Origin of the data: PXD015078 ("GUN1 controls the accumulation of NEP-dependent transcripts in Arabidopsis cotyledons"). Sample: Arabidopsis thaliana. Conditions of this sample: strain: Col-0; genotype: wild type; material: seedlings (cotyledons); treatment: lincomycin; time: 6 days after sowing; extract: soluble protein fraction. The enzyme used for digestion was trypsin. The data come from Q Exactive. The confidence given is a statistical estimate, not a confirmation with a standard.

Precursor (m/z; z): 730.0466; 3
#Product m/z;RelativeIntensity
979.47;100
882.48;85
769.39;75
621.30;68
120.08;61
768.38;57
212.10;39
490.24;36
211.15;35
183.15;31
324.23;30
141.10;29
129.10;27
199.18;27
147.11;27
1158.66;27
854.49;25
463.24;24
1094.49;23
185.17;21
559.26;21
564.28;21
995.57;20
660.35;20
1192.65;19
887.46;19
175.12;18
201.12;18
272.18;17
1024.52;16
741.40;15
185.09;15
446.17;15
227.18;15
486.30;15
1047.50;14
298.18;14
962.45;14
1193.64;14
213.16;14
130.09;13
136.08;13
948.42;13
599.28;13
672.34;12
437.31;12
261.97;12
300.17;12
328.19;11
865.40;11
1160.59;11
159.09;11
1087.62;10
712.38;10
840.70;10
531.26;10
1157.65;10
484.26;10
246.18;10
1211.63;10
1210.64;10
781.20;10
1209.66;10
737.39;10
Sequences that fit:
1. LPIIC[Carbamidomethyl]DGILVDPNFGTGC[Carbamidomethyl]VK [0.99]
Calculated monoisotopic mass: 2187.1068 Da; Precursor mass error: +5.1 ppm; Share of listed intensity explained: 69%; Bonds covered: 15 of 19; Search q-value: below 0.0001
Matched peaks:
ion	m/z
y9+	979.47
b8+	882.48
b7+	769.39
y6+	621.30
immonium F	120.08
y7+	768.38
int(PN)	212.10
y9++	490.24
b2+	211.15
a2+	183.15
b3+	324.23
y1-H2O+	129.10
int(II-CO)	199.18
y1+	147.11
a8+	854.49
y4+	463.24
y10+	1094.49
int(LV-CO)	185.17
y5+	564.28
b9+	995.57
a7+	741.40
int(II)	227.18
y9-NH3+	962.45
int(LV)	213.16
y1-NH3+	130.09
int(PIIC[Carbamidomethyl]D)	599.28
b4+	437.31
int(LVD)	328.19
y8-NH3+	865.40
b6+	712.38
int(PIIC[Carbamidomethyl])	484.26
y2+	246.18
b11+	1209.66